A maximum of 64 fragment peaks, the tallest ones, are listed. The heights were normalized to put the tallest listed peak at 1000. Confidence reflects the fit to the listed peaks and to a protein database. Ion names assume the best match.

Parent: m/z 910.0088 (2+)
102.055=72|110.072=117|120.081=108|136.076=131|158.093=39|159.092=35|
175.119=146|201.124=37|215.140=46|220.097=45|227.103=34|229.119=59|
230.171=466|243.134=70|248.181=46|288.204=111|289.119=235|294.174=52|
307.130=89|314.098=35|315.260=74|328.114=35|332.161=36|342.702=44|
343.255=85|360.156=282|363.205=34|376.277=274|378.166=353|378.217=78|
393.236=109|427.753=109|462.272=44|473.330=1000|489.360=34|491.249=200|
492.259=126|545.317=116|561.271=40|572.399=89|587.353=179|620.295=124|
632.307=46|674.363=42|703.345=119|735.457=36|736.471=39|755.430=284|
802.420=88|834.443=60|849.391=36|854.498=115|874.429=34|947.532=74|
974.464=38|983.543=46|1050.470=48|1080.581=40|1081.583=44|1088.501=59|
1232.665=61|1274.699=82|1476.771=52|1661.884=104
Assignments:
| m/z | ion |
|---|---|
| 230.171 | tag ion |
| 587.353 | y5 |
| 175.119 | y1 |
| 545.317 | b3 |
| 288.204 | y2 |
| 343.255 | b1 |
| 1274.699 | y12 |
| 315.260 | a1 |
| 947.532 | b7 |
| 102.055 | imm E |
| 1232.665 | b10 |
| 834.443 | b6 |
| 1476.771 | y14 |
| 158.093 | y1-NH3 |
Proposed peptides:
  (+229.16)-LSDTSTLIGDAVELR [0.99]
Mods: a TMT 6/10/11-plex tag on the N-terminus
Chemical formula: C75[13C]4H136N19[15N]O28
Matched intensity: 23%
Bonds covered: 7 of 14
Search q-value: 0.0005
Protein match: Titin (TTN, Q8WZ42)
Position in protein: 7484-7498
Order taken from the database: S2-D3, T4-T6, I8-D10, A11-E13

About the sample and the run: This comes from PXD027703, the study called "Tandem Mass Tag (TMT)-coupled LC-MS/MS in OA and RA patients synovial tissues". The origin of the sample is Homo sapiens. Experimental condition: run type: fraction series; material: synovial tissue; mixed groups: rheumatoid arthritis pools and osteoarthritis pools; extract: high pH reversed-phase peptide fraction. Digestion was done with trypsin. Which instrument and fragmentation? Q Exactive and HCD.